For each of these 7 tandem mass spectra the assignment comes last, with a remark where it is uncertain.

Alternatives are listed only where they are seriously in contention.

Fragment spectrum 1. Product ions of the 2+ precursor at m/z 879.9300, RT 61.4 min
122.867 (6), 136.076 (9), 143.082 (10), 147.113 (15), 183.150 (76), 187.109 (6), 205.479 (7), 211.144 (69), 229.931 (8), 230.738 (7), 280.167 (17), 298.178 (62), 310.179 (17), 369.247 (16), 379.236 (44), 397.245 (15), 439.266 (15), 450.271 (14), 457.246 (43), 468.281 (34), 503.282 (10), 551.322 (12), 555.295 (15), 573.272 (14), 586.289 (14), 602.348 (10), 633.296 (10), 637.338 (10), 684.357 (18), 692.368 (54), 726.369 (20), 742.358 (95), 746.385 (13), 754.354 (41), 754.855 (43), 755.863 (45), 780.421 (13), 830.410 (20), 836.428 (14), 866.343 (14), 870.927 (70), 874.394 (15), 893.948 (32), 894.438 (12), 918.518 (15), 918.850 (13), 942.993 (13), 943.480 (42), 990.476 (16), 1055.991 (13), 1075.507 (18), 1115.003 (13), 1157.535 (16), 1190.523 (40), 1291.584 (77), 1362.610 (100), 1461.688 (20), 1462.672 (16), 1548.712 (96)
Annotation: y1 = 147.113, y2 = 310.179, y3 = 457.246, y4 = 586.289, y6 = 830.410, y8 = 1075.507, y9 = 1190.523, y10 = 1291.584, y11 = 1362.610, y12 = 1461.688, y13 = 1548.712, b2 = 211.144, b3 = 298.178, b4 = 397.245, b5 = 468.281, b7 = 684.357, b3-H2O = 280.167, b4-H2O = 379.236, b5-H2O = 450.271, b6-H2O = 551.322, a2 = 183.150, a4 = 369.247, precursor-H2O++ = 870.927, int SV = 187.109, immonium Y = 136.076
Sequence: PLSVATDNMMLEFYK
Conf.: 0.99
Share of listed intensity explained: 57%; From protein: Rho GTPase-activating protein 44 (ARHGAP44, Q17R89); Position in protein: 491-505; Taxon: Homo sapiens

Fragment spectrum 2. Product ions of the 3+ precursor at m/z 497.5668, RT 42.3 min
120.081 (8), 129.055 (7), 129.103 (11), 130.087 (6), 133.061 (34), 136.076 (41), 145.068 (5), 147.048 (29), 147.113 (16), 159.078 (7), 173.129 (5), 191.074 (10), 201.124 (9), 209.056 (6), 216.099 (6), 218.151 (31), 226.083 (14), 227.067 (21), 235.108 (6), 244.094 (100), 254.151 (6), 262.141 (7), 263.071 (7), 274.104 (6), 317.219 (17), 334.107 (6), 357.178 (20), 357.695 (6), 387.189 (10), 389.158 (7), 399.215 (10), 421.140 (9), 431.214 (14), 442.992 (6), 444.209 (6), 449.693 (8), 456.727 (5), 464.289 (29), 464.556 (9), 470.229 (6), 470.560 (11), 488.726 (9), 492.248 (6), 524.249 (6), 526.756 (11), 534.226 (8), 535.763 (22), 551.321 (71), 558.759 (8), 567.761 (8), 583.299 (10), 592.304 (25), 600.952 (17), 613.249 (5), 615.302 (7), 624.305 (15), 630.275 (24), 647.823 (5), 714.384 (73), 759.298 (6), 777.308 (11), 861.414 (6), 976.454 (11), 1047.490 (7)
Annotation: y1 = 147.113, y2 = 218.151, y3 = 317.219, y4 = 464.289, y5 = 551.321, y6 = 714.384, y6++ = 357.695, y7 = 861.414, y7++ = 431.214, y8 = 976.454, y8++ = 488.726, y9 = 1047.490, y9++ = 524.249, y10++ = 567.761, y11++ = 624.305, b2 = 244.094, b3 = 357.178, b4 = 444.209, b6 = 630.275, b7 = 777.308, y1-H2O = 129.103, y1-NH3 = 130.087, y2-NH3 = 201.124, y7-CH4SO++ = 399.215, y8-CH4SO++ = 456.727, y9-CH4SO++ = 492.248, y10-CH4SO++ = 535.763, y10-H2O++ = 558.759, y11-CH4SO++ = 592.304, y11-H2O++ = 615.302, b2-H2O = 226.083, b2-NH3 = 227.067, b6-NH3 = 613.249, b7-H2O = 759.298, a2 = 216.099, int SA = 159.078, int SF = 235.108, int DM[Oxidation] = 263.071, int SAD = 274.104, int ADM[Oxidation] = 334.107, int LSAD = 387.189, int SADM[Oxidation] = 421.140, immonium F = 120.081, immonium Y = 136.076
Sequence: DQLSADM[Oxidation]YSFVAK
Conf.: 0.99
Share of listed intensity explained: 78%; From protein: Rho GTPase-activating protein 44 (ARHGAP44, Q17R89); Position in protein: 195-207; Taxon: Homo sapiens

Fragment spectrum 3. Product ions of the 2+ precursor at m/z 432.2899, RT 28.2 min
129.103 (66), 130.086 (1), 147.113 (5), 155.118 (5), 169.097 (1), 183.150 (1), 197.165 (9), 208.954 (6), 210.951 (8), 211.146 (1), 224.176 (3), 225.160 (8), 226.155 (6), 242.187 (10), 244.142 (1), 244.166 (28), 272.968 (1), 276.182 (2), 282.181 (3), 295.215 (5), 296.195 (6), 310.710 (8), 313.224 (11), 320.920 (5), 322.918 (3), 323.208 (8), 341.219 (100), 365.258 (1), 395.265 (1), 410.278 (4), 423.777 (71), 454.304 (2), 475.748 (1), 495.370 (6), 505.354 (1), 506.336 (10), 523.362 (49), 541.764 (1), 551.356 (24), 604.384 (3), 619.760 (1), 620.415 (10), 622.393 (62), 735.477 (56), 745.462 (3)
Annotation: y1 = 147.113, y2 = 244.166, y3 = 341.219, y4 = 454.304, y5 = 551.356, y5++ = 276.182, y6 = 622.393, y7 = 735.477, b2 = 242.187, b3 = 313.224, b4 = 410.278, b5 = 523.362, b6 = 620.415, b6++ = 310.710, y1-H2O = 129.103, y1-NH3 = 130.086, y2-H2O = 226.155, y3-H2O = 323.208, b2-H2O = 224.176, b2-NH3 = 225.160, b3-H2O = 295.215, b3-NH3 = 296.195, b5-H2O = 505.354, b5-NH3 = 506.336, precursor-NH3++ = 423.777, int AP = 169.097, int PI-CO = 183.150, int PI = 211.146, int LAP = 282.181, int LAPI = 395.265
Sequence: KLAPIPPK
Conf.: 0.99
Share of listed intensity explained: 91%; From protein: Rho GTPase-activating protein 44 (ARHGAP44, Q17R89); Position in protein: 650-657; Taxon: Homo sapiens

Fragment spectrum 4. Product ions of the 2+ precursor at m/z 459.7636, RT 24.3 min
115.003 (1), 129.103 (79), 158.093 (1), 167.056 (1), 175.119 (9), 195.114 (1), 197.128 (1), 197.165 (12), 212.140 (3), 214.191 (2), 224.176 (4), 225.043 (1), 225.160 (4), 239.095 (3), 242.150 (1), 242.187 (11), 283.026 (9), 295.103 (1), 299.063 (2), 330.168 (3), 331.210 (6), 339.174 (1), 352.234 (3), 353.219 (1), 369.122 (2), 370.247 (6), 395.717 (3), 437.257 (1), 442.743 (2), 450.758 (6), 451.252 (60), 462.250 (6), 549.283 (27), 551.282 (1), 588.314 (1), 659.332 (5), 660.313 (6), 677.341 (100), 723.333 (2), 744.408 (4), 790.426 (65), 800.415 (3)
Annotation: y1 = 175.119, y3 = 331.210, y4 = 462.250, y5 = 549.283, y6 = 677.341, y6++ = 339.174, y7 = 790.426, y7++ = 395.717, b2 = 242.187, b3 = 370.247, b5 = 588.314, b7 = 744.408, y1-NH3 = 158.093, y6-H2O = 659.332, y6-NH3 = 660.313, y6-H2O++ = 330.168, b2-H2O = 224.176, b2-NH3 = 225.160, b3-H2O = 352.234, b3-NH3 = 353.219, a2 = 214.191, precursor-H2O++ = 450.758, precursor-NH3++ = 451.252, int IQ = 242.150
Sequence: KIQSMGVR
Conf.: 0.99
Share of listed intensity explained: 73%; From protein: Rho GTPase-activating protein 44 (ARHGAP44, Q17R89); Position in protein: 511-518; Taxon: Homo sapiens

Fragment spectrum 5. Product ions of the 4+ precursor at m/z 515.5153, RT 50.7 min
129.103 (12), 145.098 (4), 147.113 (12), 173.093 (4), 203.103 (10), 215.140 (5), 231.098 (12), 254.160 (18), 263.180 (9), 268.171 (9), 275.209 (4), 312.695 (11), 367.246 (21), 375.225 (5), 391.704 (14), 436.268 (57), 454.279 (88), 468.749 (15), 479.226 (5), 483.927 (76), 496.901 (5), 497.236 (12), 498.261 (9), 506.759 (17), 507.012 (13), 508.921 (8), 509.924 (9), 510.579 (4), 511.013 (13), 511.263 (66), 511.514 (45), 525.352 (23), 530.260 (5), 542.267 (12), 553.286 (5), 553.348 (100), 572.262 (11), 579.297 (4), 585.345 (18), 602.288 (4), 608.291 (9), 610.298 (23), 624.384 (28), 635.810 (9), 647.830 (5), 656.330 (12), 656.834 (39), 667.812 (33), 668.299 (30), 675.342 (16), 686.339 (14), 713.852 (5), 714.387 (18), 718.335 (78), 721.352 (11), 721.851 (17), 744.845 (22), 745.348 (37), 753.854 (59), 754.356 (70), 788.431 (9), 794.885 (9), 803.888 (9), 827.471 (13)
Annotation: y1 = 147.113, y2 = 275.209, y4 = 585.345, y5 = 714.387, y6 = 827.471, y9++ = 610.298, y10++ = 667.812, y11++ = 718.335, y11+++ = 479.226, y12++ = 753.854, b2 = 254.160, b3 = 367.246, b4 = 454.279, b5 = 553.348, b6 = 624.384, b6++ = 312.695, y1-H2O = 129.103, y10-CH4SO++ = 635.810, y11-CH4SO++ = 686.339, y12-CH4SO++ = 721.851, y12-H2O++ = 744.845, y12-NH3++ = 745.348, b4-H2O = 436.268, b5-H2O++ = 268.171, b9-H2O++ = 468.749, a5 = 525.352, precursor-H2O++++ = 511.013, precursor-NH3++++ = 511.263, int AT-CO = 145.098, int AT = 173.093, precursor-NH3++++ isotope = 511.514, y12++ isotope = 754.356
Sequence: RPLSVATDNMM[Oxidation]LEFYKK
Conf.: 0.60
Close rivals: RPLSVATDNM[Oxidation]MLEFYKK, 0.40
From protein: Rho GTPase-activating protein 44 (ARHGAP44, Q17R89); Position in protein: 490-506; Taxon: Homo sapiens

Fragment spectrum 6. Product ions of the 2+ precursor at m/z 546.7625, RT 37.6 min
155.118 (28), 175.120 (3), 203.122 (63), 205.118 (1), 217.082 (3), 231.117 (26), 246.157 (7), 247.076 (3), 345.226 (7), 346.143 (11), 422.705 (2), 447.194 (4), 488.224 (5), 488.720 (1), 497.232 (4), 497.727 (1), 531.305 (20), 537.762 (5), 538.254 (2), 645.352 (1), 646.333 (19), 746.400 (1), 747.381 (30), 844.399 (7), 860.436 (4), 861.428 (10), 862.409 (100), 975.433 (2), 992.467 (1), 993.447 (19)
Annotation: y1 = 175.120, y2 = 246.157, y3 = 345.226, y4 = 531.305, y5 = 646.333, y6 = 747.381, y7 = 862.409, y8 = 993.447, y8++ = 497.232, b2 = 231.117, b3 = 346.143, b4 = 447.194, y7-H2O = 844.399, y7-H2O++ = 422.705, y8-H2O = 975.433, y8-H2O++ = 488.224, y8-NH3++ = 488.720, a2 = 203.122, precursor-H2O++ = 537.762, precursor-NH3++ = 538.254, int DT = 217.082, int MD = 247.076
Sequence: VMDTN[Deamidated]WVAR
Conf.: 0.99
Share of listed intensity explained: 88%; From protein: Rho GTPase-activating protein 44 (ARHGAP44, Q17R89); Position in protein: 519-527; Taxon: Homo sapiens

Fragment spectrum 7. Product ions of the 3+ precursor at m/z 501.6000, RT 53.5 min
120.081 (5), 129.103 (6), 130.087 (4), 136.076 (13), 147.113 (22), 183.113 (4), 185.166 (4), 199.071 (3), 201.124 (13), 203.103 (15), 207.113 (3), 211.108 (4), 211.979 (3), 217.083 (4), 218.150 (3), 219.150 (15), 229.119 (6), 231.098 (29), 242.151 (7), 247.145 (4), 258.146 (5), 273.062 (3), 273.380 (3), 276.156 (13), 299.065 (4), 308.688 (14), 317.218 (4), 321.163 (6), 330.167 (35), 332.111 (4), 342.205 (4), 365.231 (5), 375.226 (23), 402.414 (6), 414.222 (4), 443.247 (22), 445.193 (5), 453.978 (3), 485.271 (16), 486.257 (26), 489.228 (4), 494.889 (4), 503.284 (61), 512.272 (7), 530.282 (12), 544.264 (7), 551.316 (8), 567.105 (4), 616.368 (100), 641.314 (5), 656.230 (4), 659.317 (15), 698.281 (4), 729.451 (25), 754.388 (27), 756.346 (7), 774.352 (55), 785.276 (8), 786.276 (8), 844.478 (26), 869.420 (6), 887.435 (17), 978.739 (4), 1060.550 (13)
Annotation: y1 = 147.113, y2 = 276.156, y3 = 375.226, y4 = 503.284, y5 = 616.368, y5++ = 308.688, y6 = 729.451, y6++ = 365.231, y7 = 844.478, y9 = 1060.550, b2 = 231.098, b3 = 330.167, b4 = 443.247, b5 = 530.282, b7 = 774.352, b8 = 887.435, y1-H2O = 129.103, y1-NH3 = 130.087, y2-H2O = 258.146, y4-H2O = 485.271, y4-NH3 = 486.257, b5-H2O = 512.272, b6-H2O = 641.314, b7-H2O = 756.346, b8-H2O = 869.420, a2 = 203.103, int LS-H2O = 183.113, int SE-H2O = 199.071, int LS = 201.124, int EV-H2O = 211.108, int SE = 217.083, int EV = 229.119, int LQ = 242.151, int SED = 332.111, int EVL = 342.205, int LSED = 445.193
Sequence: TEVLSEDLLQVEK
Conf.: 0.90
Share of listed intensity explained: 77%; From protein: Rho GTPase-activating protein 44 (ARHGAP44, Q17R89); Position in protein: 22-34; Taxon: Homo sapiens

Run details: The sample originates from Homo sapiens. Proteins were digested with trypsin. Method used for fragmentation: HCD.